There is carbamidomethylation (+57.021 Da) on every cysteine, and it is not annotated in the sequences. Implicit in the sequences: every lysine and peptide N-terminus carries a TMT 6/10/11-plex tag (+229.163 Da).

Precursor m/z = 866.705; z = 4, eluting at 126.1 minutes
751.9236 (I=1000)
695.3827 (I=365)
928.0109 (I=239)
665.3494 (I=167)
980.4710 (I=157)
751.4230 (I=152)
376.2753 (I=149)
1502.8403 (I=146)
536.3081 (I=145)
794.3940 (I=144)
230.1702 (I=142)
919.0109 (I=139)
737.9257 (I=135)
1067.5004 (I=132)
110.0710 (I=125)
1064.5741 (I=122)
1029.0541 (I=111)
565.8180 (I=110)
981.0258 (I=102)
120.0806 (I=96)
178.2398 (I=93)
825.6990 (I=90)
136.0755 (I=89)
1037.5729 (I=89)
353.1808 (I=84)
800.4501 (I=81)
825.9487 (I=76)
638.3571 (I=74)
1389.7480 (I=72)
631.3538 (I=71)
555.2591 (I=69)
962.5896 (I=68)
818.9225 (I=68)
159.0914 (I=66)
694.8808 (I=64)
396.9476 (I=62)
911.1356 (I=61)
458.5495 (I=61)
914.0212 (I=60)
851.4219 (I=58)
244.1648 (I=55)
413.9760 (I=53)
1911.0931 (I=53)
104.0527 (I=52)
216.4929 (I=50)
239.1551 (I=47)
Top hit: GQCIKETNIPPGTMAAVGLSWEECK
Estimated confidence: 99%
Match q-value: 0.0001; Protein match: Fatty acid synthase (FASN, A0ABI7YDG3); Location: 760-784; Protein's organism: Felis catus; Neutral mass: 3462.791 Da
Identified fragments: 751.92: b9++, 695.38: b8++, 928.01: b13++, 665.35: y3, 980.47: y5, 376.28: y1, 1502.84: b9, 536.31: y2, 794.39: y4, 230.17: tag ion, 919.01: b13-H2O++, 1067.50: y6, 1064.57: b16++, 1029.05: b15++, 353.18: int(PPGT), 800.45: b10++, 638.36: b7++, 1389.75: b8, 555.26: int(PPGTMA), 159.09: immonium W, 104.05: immonium M

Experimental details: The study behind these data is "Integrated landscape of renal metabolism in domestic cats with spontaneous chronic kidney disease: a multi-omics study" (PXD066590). The sample derives from Felis catus. Experimental condition: material: kidney medulla. The sample was digested using trypsin. Instrument of acquisition: Orbitrap Fusion Lumos.